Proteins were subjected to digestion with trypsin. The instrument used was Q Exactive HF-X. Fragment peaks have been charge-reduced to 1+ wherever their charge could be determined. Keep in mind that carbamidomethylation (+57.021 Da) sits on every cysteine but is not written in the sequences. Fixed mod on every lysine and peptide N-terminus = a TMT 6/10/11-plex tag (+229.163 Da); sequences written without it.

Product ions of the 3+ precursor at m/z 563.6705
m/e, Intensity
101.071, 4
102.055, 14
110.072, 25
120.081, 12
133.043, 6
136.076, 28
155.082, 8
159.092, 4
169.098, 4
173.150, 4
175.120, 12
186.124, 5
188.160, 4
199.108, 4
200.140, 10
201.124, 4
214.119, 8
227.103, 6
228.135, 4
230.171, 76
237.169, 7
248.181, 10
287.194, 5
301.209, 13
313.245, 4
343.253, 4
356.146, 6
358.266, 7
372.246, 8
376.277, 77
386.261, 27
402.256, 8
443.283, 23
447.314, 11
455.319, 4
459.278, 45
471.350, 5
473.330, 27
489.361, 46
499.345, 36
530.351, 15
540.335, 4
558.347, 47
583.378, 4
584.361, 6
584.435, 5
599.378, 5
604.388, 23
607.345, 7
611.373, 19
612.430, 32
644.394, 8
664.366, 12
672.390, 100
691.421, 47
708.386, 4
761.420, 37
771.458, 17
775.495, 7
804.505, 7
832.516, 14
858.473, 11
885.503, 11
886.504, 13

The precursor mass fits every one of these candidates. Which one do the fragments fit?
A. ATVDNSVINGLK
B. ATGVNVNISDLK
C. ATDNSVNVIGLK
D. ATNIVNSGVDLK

B, ATGVNVNISDLK. Matched b and y ion counts: 4 for A, 12 for B, 4 for C and 5 for D.

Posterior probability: 99%
Fragment matches:
- 186.124: internal VN-CO
- 200.140: internal NI-CO
- 201.124: internal IS
- 214.119: internal VN
- 228.135: internal NI
- 230.171: cleaved tag
- 301.209: b1
- 358.266: y1-H2O
- 376.277: y1
- 402.256: b2
- 459.278: b3
- 471.350: y2-H2O
- 489.361: y2
- 530.351: a4
- 540.335: b4-H2O
- 558.347: b4
- 604.388: y3
- 644.394: a5
- 672.390: b5
- 691.421: y4
- 771.458: b6
- 804.505: y5
- 885.503: b7